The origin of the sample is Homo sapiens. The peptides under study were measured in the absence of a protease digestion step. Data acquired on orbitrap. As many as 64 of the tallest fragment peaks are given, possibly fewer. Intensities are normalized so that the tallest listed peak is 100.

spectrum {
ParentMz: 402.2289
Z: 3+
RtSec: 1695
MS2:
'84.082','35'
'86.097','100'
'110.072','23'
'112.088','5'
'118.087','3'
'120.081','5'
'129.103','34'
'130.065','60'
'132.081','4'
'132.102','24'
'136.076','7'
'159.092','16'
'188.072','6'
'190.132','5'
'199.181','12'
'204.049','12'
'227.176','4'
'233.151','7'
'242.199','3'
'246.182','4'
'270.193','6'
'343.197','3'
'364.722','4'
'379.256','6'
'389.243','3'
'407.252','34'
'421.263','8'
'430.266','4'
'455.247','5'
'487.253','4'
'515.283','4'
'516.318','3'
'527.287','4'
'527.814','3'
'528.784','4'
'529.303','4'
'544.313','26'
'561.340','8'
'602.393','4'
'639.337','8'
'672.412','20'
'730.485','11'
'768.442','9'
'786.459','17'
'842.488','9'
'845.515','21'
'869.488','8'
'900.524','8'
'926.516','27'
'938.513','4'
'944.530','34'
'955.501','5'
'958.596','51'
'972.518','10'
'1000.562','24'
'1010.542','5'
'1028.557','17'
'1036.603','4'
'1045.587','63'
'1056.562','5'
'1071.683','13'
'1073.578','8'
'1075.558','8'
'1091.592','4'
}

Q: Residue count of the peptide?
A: The peptide is 9 residues long.

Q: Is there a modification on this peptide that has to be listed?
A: No modifications to list.

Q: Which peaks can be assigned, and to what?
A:
132.102 → y1
233.151 → y2
270.193 → b2
407.252 → b3
544.313 → b4
672.412 → b5
786.459 → b6
972.518 → b7
1073.578 → b8
389.243 → b3-H2O
527.287 → b4-NH3
768.442 → b6-H2O
955.501 → b7-NH3
1056.562 → b8-NH3
528.784 → b8-NH3²⁺
242.199 → a2
379.256 → a3
516.318 → a4
944.530 → a7
1045.587 → a8
84.082 → Imm-K-NH3
86.097 → Imm-L/I
110.072 → Imm-H
112.088 → Imm-R-NH3
159.092 → Imm-W

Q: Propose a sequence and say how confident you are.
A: RIHHKNWTL (0.99)

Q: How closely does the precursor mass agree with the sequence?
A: Compared with the calculated m/z (402.2281), the error amounts to +2.0 ppm.

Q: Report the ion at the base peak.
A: m/z 86.097 is Imm-L/I: the immonium ion of leucine or isoleucine.

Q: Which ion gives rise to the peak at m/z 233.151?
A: m/z 233.151 is labelled y2, which refers to the last 2 residues (TL), charge 1+.